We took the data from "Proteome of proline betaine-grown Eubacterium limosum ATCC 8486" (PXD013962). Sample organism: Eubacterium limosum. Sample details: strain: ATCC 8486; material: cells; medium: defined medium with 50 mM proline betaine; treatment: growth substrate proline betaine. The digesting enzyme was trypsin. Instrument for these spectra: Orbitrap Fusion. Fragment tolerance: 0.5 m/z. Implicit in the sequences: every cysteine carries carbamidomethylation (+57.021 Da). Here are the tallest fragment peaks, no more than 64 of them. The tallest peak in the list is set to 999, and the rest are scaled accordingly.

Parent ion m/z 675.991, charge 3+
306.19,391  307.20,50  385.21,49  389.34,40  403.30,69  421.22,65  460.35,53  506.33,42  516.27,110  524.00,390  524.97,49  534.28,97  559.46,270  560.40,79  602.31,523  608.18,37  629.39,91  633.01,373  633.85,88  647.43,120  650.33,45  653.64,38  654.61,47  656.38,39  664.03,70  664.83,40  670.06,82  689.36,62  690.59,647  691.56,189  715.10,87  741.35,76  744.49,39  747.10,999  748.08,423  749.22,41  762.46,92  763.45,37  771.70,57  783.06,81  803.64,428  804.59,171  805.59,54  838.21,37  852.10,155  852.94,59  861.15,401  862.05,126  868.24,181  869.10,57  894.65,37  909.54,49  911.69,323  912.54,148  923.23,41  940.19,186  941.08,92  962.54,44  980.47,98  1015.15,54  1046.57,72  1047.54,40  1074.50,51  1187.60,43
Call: FGSELLDFAPFLHMDMR 99%
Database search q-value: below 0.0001
Neutral mass: 2024.951 Da
Order not shown by the fragments: E4-L5, P10-L12, H13-D15, M16-R17
Fragment assignments: y2 (306.19); a5 (506.33); b5-H2O (516.27); y8++ (524.00); b5 (534.28); y9++ (559.46); b6-H2O (629.39); y10++ (633.01); b6 (647.43); y5 (689.36); y11++ (690.59); y12++ (747.10); b7 (762.46); b7 iso1 (763.45); y13++ or b14++ (803.64); b15-H2O++ (852.10); b15++ (861.15); y14++ (868.24); b8 (909.54); y15++ (911.69); y16++ (940.19); b9-H2O (962.54); b9 (980.47); y8 (1046.57); y8 iso1 (1047.54)